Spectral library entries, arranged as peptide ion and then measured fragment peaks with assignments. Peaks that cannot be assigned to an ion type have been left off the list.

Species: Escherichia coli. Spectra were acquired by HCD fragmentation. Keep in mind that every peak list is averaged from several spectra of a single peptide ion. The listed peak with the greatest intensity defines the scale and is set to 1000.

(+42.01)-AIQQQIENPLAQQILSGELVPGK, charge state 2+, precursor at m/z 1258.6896
m=129.102 h=33 <y1-H2O>
m=147.113 h=59 <y1>
m=204.134 h=62 <y2>
m=209.128 h=39 <b2-H2O>
m=257.124 h=58 <QQ internal>
m=283.177 h=28 <y3-H2O>
m=301.187 h=1000 <y3>
m=355.198 h=49 <b3>
m=370.210 h=19 <IQQ internal>
m=385.183 h=33 <QQQ internal>
m=400.255 h=74 <y4>
m=513.342 h=22 <y5>
m=594.292 h=21 <b5-NH3>
m=611.316 h=146 <b5>
m=651.380 h=22 <PLAQQI internal>
m=699.403 h=29 <y7>
m=724.400 h=127 <b6>
m=786.435 h=49 <y8>
m=853.444 h=45 <b7>
m=899.518 h=38 <y9>
m=967.484 h=45 <b8>
m=1012.601 h=20 <y10>
m=1140.652 h=18 <y11>
m=1160.597 h=17 <b10-NH3>
m=1231.629 h=19 <b11-NH3>
m=1249.688 h=48 <precursor-H2O++>
m=1339.754 h=25 <y13>
m=1504.773 h=18 <b13>
m=1549.902 h=60 <y15>
m=1617.859 h=16 <b14>
m=1663.935 h=24 <y16>
Confidence in the match: 0.99

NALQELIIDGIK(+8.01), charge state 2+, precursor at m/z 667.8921
m=101.071 h=279 <imm Q>
m=102.055 h=182 <imm E>
m=137.116 h=357 <y1-H2O>
m=155.127 h=488 <y1>
m=158.092 h=1000 <a2>
m=186.087 h=729 <b2>
m=282.144 h=177 <b3-NH3>
m=299.171 h=333 <b3>
m=325.232 h=609 <y3>
m=440.258 h=386 <y4>
m=553.344 h=312 <y5>
m=908.549 h=184 <y8>
Confidence in the match: 0.99

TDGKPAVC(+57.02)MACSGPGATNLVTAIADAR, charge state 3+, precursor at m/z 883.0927
m=186.125 h=315 <GK internal>
m=216.100 h=95 <TN internal>
m=226.120 h=103 <PGA internal>
m=228.135 h=70 <NL internal>
m=246.158 h=697 <y2>
m=268.166 h=116 <PAV internal>
m=283.142 h=97 <GPGA internal>
m=361.186 h=92 <y3>
m=384.189 h=114 <b4-H2O>
m=402.201 h=95 <b4>
m=432.222 h=225 <y4>
m=545.309 h=222 <y5>
m=616.345 h=272 <y6>
m=669.363 h=147 <b7>
m=685.380 h=272 <y14++>
m=717.393 h=1000 <y7>
m=816.462 h=809 <y8>
m=929.552 h=263 <y9>
m=1043.599 h=385 <y10>
m=1144.648 h=498 <y11>
m=1215.682 h=126 <y12>
m=1272.708 h=116 <y13>
m=1369.753 h=312 <y14>
Confidence in the match: 0.99